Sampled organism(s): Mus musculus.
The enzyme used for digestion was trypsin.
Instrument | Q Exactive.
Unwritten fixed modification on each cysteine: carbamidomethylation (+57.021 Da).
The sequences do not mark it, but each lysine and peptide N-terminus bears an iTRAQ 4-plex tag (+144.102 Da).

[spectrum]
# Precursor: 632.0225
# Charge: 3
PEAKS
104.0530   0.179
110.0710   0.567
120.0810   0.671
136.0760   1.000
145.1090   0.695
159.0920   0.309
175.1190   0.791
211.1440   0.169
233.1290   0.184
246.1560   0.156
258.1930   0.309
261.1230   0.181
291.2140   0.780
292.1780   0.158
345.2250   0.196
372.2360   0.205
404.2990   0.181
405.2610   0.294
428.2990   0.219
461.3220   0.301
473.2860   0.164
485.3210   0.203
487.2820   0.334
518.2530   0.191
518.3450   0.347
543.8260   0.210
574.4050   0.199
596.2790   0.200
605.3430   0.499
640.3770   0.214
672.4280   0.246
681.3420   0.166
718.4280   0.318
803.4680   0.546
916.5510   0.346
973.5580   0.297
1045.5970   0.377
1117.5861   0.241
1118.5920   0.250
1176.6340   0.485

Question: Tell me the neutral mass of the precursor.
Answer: The m/z less the proton mass (1.00728), all multiplied by 3, is 1893.046 Da.

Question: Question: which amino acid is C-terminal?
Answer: It is arginine (R).

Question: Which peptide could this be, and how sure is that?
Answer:
#1 LSPYIMEIMQKPR [99%]

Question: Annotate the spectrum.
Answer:
m/z 175.1190: y1 +R
m/z 672.4280: y4 +QKP
m/z 803.4680: y5 +M
m/z 916.5510: y6 +I
m/z 1045.5970: y7 +E
m/z 1176.6340: y8 +M
m/z 258.1930: b1 +L
m/z 345.2250: b2 +S
m/z 605.3430: b4 +PY
m/z 718.4280: b5 +I
m/z 104.0530: M immonium
m/z 136.0760: Y immonium
m/z 145.1090: intact tag

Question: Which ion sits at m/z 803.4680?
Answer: mz=803.4680; ion=y5; description=the last 5 residues (MQKPR), charge 1+

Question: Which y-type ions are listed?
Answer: y1, y4, y5, y6, y7 and y8.

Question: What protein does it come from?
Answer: Matrilysin (Mmp7, Q10738), residues 74 to 86.